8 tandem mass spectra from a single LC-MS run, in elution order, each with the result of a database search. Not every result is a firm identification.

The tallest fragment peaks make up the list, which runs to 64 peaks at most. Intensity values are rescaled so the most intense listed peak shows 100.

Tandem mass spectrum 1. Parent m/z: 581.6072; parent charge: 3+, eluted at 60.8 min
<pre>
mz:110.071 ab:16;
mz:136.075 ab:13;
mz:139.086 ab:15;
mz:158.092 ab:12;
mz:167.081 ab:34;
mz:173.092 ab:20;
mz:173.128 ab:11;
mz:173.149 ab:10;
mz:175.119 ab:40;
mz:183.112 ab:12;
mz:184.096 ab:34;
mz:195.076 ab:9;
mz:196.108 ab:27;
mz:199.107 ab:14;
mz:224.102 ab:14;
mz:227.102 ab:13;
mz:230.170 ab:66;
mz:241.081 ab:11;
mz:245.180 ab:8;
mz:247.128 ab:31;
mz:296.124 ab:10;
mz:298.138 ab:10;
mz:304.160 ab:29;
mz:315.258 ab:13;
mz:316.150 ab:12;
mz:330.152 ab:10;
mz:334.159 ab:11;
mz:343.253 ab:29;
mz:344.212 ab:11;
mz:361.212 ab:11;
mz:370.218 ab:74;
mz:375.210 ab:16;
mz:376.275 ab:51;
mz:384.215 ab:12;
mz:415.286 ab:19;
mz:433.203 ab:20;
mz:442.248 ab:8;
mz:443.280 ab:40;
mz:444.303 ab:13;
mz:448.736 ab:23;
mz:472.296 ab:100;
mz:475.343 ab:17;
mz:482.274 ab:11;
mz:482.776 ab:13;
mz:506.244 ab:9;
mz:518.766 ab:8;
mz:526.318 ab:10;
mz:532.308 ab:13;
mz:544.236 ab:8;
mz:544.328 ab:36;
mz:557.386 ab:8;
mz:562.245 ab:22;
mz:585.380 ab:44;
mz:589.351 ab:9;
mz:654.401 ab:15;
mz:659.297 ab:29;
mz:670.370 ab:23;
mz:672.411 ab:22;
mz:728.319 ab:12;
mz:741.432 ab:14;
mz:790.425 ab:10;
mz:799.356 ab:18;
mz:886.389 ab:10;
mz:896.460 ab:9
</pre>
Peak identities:
- y1, 175.12
- y2, 304.16
- y3, 433.20
- y4, 562.25
- y5, 659.30
- y5 2+, 330.15
- b1, 343.25
- b2, 472.30
- b3, 585.38
- b4, 672.41
- y1-NH3, 158.09
- y4-H2O, 544.24
- y6-H2O, 728.32
- y7-H2O, 799.36
- y8-H3PO4, 886.39
- b4-H2O, 654.40
- b5-H2O, 741.43
- a1, 315.26
- a2, 444.30
- a3, 557.39
- intact tag, 230.17
Putative IDs:
* [TMT6plex]-LELSSS[Phospho]ASPQ[Deamidated]EER (fairly confident)

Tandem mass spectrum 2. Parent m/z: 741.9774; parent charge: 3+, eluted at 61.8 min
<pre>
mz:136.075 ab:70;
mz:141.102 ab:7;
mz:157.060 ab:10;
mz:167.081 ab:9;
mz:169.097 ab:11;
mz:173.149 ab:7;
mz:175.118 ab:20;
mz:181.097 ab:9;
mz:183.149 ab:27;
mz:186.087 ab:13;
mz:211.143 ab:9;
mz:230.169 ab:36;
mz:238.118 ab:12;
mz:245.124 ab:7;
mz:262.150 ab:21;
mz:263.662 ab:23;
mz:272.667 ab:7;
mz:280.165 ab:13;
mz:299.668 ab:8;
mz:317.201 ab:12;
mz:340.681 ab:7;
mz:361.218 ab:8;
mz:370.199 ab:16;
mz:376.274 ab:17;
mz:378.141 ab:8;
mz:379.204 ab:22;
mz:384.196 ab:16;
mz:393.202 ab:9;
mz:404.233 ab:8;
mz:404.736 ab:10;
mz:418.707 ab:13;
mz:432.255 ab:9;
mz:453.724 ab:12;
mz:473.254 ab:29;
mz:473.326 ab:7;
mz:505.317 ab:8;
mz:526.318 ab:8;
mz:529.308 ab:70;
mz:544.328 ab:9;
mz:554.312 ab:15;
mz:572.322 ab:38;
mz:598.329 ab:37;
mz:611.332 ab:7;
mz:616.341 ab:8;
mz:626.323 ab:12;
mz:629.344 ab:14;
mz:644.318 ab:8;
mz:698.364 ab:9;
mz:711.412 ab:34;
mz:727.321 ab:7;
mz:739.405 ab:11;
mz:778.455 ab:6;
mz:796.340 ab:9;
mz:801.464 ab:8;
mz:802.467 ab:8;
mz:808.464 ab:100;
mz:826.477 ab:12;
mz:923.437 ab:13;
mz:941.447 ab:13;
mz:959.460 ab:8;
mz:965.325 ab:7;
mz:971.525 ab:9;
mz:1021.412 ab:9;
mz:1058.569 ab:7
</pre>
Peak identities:
- y1, 175.12
- y2, 262.15
- y3, 361.22
- y4, 432.26
- y5, 529.31
- y8 2+, 453.72
- b1, 317.20
- b2, 404.23
- b5, 727.32
- y2-NH3, 245.12
- y6-H3PO4, 598.33
- y6-H3PO4 2+, 299.67
- y7-H3PO4, 711.41
- y8-H3PO4, 808.46
- y8-H3PO4 2+, 404.74
- y9-H3PO4, 971.53
- y10-H3PO4, 1058.57
- b3-H3PO4, 473.25
- b4-H3PO4, 572.32
- b5-H3PO4, 629.34
- b6-H3PO4, 796.34
- int PA-CO, 141.10
- int PA, 169.10
- int PI-CO, 183.15
- int PI, 211.14
- int PIS[Phospho], 378.14
- immonium Y, 136.08
- intact tag, 230.17
Putative IDs:
* [TMT6plex]-SSS[Phospho]VGS[Phospho]SSSYPIS[Phospho]PAVSR (tentative)
* [TMT6plex]-SSS[Phospho]VGSSS[Phospho]SYPIS[Phospho]PAVSR (doubtful)
* [TMT6plex]-SSS[Phospho]VGSS[Phospho]SSYPIS[Phospho]PAVSR (doubtful)
* [TMT6plex]-SSS[Phospho]VGSSSS[Phospho]YPIS[Phospho]PAVSR (doubtful)

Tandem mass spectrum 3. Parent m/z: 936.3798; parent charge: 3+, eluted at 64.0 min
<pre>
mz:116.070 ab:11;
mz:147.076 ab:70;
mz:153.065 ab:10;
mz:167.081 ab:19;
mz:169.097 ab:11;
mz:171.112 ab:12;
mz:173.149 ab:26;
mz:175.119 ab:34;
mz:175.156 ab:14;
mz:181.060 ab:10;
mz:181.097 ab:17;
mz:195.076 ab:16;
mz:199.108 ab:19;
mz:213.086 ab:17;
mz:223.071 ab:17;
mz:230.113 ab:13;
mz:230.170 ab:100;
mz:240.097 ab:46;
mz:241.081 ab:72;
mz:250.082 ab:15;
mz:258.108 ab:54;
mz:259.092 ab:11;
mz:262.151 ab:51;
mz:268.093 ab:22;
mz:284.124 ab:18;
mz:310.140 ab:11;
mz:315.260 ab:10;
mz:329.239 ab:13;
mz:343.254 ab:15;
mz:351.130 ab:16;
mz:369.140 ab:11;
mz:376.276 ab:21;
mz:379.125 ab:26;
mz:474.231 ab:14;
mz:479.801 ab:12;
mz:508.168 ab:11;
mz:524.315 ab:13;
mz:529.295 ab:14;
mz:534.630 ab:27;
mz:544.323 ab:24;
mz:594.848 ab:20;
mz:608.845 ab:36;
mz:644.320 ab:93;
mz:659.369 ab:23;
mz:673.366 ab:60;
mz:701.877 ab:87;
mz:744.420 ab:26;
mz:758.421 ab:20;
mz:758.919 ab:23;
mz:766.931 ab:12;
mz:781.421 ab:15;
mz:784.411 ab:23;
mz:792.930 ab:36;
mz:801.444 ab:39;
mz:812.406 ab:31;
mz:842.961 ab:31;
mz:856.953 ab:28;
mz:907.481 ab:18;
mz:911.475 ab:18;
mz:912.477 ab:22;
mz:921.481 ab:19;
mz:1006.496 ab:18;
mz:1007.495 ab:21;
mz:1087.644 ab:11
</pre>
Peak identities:
- y1, 147.08
- b1, 343.25
- b4 2+, 479.80
- b5, 1087.64
- b5 2+, 544.32
- b6 2+, 608.85
- b7 2+, 673.37
- b8 2+, 701.88
- b9 2+, 758.42
- y2-H2O, 258.11
- y2-NH3, 259.09
- b10-H3PO4 2+, 792.93
- b11-H3PO4 2+, 856.95
- b12-H3PO4 2+, 921.48
- a1, 315.26
- intact tag, 230.17
- b9 2+ iso1, 758.92
Putative IDs:
* [TMT6plex]-LEK[TMT6plex]EEEEGIS[Phospho]QES[Phospho]S[Phospho]EEEQ (confident)

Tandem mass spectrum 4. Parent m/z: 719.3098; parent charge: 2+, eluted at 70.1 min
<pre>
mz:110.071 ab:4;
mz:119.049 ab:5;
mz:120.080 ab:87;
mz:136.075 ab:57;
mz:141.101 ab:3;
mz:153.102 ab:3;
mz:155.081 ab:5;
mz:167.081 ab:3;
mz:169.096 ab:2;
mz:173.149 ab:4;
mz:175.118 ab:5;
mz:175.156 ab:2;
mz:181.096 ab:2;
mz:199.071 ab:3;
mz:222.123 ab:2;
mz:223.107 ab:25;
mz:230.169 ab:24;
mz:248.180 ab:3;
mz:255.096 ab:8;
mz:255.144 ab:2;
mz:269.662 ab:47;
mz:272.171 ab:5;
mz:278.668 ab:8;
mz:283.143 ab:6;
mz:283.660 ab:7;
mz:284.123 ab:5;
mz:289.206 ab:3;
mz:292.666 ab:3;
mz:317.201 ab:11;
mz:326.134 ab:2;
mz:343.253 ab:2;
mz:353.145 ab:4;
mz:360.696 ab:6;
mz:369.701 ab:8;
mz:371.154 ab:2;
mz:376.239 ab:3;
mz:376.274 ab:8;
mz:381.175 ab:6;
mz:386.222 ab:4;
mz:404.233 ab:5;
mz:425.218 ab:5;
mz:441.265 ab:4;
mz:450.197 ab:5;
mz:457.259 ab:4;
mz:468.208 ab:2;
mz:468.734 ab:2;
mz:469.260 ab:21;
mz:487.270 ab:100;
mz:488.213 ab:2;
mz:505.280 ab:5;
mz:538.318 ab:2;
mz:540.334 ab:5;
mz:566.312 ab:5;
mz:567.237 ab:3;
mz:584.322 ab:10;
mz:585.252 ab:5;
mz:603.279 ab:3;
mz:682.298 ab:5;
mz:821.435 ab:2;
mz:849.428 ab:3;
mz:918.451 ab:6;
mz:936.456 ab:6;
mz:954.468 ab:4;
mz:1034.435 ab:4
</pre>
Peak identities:
- y2, 223.11
- b1, 317.20
- b2, 404.23
- b3, 585.25
- b4, 682.30
- b2-H2O, 386.22
- b3-H3PO4, 487.27
- b3-H2O, 567.24
- b4-H3PO4, 584.32
- b8-H3PO4, 954.47
- b8-H2O, 1034.44
- a1, 289.21
- a2, 376.24
- int PG, 155.08
- int PGE, 284.12
- int PGES, 371.15
- int PPGE, 381.18
- int PPGES, 468.21
- immonium F, 120.08
- immonium Y, 136.08
- intact tag, 230.17
Putative IDs:
* [TMT6plex]-SST[Phospho]PPGESYFG (fairly confident)

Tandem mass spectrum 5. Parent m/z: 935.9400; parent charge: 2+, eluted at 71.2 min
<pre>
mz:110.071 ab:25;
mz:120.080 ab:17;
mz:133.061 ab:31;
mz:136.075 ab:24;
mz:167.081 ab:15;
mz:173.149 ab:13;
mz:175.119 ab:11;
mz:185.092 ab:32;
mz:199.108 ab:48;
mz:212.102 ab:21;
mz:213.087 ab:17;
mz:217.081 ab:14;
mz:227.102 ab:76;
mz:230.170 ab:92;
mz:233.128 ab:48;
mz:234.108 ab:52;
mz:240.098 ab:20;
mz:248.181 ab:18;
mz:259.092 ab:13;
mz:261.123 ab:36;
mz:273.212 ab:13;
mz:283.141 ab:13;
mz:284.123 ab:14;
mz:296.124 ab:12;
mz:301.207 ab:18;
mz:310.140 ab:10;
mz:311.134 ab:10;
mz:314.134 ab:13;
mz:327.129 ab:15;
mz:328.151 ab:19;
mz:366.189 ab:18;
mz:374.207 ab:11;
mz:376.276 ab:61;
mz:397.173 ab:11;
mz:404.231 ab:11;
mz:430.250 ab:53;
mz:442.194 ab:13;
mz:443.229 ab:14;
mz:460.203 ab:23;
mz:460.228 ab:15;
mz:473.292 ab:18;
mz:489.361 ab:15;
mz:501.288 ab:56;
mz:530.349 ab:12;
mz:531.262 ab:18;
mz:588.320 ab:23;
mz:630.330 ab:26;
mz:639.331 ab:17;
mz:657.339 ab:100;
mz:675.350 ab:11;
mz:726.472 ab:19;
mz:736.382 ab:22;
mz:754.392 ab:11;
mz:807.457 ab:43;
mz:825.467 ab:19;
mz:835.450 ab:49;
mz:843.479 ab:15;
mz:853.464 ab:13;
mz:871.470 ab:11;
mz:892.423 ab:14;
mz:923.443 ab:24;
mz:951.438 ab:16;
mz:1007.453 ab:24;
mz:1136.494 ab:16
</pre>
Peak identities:
- y1, 133.06
- y2, 234.11
- y4, 460.20
- b1, 301.21
- b2, 430.25
- b3, 501.29
- b4, 588.32
- b5, 675.35
- b7, 871.47
- y2-NH3, 217.08
- y4-H2O, 442.19
- b5-H2O, 657.34
- b6-H2O, 754.39
- b7-H2O, 853.46
- a1, 273.21
- a3, 473.29
- a7, 843.48
- int PET-H2O, 310.14
- int PET, 328.15
- int PYL, 374.21
- immonium Y, 136.08
- intact tag, 230.17
Putative IDs:
* [TMT6plex]-AEASSPVPYLS[Phospho]PETN (leaning)
* [TMT6plex]-AEASS[Phospho]PVPYLSPETN (doubtful)

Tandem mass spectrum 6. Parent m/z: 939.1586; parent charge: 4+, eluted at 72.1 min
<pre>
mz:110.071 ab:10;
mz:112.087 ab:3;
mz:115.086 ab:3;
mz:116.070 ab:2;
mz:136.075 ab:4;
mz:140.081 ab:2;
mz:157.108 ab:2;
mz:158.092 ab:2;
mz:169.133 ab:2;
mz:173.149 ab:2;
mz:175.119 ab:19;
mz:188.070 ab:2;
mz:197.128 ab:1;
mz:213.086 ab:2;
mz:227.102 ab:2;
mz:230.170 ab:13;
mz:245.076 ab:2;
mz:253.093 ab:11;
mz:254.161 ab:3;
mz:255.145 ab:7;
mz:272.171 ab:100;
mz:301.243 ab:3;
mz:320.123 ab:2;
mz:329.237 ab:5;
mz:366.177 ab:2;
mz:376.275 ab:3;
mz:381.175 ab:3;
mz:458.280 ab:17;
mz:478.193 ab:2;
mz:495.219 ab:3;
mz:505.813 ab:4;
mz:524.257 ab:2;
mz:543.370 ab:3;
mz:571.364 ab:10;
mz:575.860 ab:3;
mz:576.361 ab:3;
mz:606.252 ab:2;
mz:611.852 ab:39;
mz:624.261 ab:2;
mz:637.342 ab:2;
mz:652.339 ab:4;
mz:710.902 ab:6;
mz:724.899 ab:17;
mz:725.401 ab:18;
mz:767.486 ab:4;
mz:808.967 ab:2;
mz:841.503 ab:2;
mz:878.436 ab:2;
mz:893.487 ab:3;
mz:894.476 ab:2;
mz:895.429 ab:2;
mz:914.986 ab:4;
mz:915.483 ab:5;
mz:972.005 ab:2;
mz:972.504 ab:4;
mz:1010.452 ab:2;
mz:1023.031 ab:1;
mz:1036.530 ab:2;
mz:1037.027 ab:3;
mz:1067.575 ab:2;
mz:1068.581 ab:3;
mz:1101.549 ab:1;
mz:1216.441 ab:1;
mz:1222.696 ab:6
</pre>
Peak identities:
- y1, 175.12
- y2, 272.17
- y4, 524.26
- y5, 637.34
- y7, 895.43
- y8, 1010.45
- b1, 329.24
- b2, 458.28
- b3, 571.36
- b5, 767.49
- y1-H2O, 157.11
- y1-NH3, 158.09
- y2-H2O, 254.16
- y2-NH3, 255.15
- a1, 301.24
- a3, 543.37
- int PV-CO, 169.13
- int PV, 197.13
- int PD, 213.09
- int PE, 227.10
- int ED, 245.08
- int HD, 253.09
- int IHD, 366.18
- int EIHD, 495.22
- immonium H, 110.07
- immonium R-NH3, 112.09
- immonium Y, 136.08
- intact tag, 230.17
Putative IDs:
* [TMT6plex]-VQ[Deamidated]IPVS[Phospho]RPDPEPVS[Phospho]DNEEDSYDEEIHDPR (fairly confident)

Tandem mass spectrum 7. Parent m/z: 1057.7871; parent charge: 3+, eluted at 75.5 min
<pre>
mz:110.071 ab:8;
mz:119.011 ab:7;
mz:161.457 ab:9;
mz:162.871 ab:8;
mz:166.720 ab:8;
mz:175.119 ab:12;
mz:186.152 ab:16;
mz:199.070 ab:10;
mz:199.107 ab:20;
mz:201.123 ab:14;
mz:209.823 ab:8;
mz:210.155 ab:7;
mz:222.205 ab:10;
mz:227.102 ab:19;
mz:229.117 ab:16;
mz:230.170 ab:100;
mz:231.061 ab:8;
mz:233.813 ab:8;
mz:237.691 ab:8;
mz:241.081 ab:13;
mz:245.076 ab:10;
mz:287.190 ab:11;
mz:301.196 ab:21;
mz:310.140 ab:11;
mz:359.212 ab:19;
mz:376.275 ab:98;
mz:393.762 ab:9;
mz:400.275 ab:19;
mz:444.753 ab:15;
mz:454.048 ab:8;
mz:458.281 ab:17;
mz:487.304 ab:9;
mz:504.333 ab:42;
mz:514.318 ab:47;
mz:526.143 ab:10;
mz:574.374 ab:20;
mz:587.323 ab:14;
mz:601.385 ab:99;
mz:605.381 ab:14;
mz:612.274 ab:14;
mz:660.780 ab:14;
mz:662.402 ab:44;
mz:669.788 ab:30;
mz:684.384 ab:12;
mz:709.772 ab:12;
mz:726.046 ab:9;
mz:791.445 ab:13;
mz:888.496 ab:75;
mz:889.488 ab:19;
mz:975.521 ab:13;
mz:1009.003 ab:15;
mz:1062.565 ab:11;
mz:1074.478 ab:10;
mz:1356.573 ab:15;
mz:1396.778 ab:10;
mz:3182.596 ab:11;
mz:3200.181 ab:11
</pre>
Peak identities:
- y1, 376.28
- y2, 504.33
- y3, 605.38
- y4, 662.40
- y5, 791.45
- y6, 888.50
- y6 2+, 444.75
- y7, 975.52
- y8, 1062.57
- b1, 287.19
- b2, 400.28
- b3, 514.32
- y2-NH3, 487.30
- b5-H3PO4, 684.38
- intact tag, 230.17
Putative IDs:
* [TMT6plex]-GLNTS[Phospho]QES[Phospho]DDDILDESSSPEGTQK[TMT6plex] picked at isotope +1 (tentative)
* [TMT6plex]-GLNT[Phospho]SQES[Phospho]DDDILDESSSPEGTQK[TMT6plex] picked at isotope +1 (doubtful)
* [TMT6plex]-GLNTS[Phospho]QESDDDILDES[Phospho]SSPEGTQK[TMT6plex] picked at isotope +1 (doubtful)
* [TMT6plex]-GLNTSQES[Phospho]DDDILDES[Phospho]SSPEGTQK[TMT6plex] picked at isotope +1 (doubtful)

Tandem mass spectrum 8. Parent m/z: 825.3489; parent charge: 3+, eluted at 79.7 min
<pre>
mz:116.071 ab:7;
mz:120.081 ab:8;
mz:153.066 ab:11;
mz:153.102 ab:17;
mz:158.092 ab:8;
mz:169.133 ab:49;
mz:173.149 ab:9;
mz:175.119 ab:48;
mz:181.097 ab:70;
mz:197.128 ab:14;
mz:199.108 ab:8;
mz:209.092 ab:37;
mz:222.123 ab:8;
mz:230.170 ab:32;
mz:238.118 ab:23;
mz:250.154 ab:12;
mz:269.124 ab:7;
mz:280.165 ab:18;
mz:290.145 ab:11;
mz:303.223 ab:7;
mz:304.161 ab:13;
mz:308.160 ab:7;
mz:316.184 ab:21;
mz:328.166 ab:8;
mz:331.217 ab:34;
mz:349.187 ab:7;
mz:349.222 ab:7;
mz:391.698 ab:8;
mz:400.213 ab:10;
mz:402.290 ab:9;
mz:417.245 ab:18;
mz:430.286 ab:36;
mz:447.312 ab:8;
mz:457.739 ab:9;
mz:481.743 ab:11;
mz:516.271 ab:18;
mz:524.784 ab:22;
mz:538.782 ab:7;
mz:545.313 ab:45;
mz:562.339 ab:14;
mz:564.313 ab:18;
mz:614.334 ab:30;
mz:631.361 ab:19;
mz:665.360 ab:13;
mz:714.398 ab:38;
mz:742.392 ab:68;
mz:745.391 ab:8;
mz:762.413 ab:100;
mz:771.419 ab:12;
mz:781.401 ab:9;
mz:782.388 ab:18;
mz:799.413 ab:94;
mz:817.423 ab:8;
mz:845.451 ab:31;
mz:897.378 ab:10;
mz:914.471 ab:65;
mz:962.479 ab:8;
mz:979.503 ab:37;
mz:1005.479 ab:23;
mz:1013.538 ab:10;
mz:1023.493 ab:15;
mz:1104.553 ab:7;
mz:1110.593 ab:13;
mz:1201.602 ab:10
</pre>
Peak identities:
- y1, 175.12
- y2, 304.16
- y3, 417.25
- y4, 564.31
- y5, 665.36
- y6, 762.41
- b1, 331.22
- b2, 430.29
- b3, 545.31
- y1-NH3, 158.09
- y6-NH3, 745.39
- y7-H3PO4, 845.45
- y8-H3PO4, 1005.48
- y9-H3PO4, 1104.55
- y10-H3PO4, 1201.60
- b4-H3PO4, 614.33
- b5-H3PO4, 742.39
- b6-H3PO4, 799.41
- a1, 303.22
- a2, 402.29
- int PV-CO, 169.13
- int PT-H2O, 181.10
- int PV, 197.13
- int PT, 199.11
- immonium F, 120.08
- intact tag, 230.17
Putative IDs:
* [TMT6plex]-TVDS[Phospho]QGPT[Phospho]PVC[Carbamidomethyl]T[Phospho]PTFLER (fairly confident)

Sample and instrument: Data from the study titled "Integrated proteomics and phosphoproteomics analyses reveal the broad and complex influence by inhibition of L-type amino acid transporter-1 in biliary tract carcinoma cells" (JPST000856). Species of origin: Homo sapiens. Protein cleavage by trypsin. The peptides were measured on Q Exactive.